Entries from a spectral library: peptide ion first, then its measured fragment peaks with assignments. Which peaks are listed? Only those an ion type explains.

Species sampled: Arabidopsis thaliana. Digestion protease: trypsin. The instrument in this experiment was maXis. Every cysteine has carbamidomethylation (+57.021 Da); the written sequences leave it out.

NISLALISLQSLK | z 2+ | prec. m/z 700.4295
228.14 16 b2
297.16 28 b3-H2O
315.17 24 b3
347.23 16 y3
385.24 29 internal-ISLA
416.21 23 internal-SLQS
457.28 21 y4-H2O
482.26 20 b5-NH3
499.29 30 b5
588.37 18 y5
675.40 46 y6
788.48 56 y7
901.56 52 y8
972.61 100 y9
1085.69 51 y10
1172.73 96 y11
Probability: 99%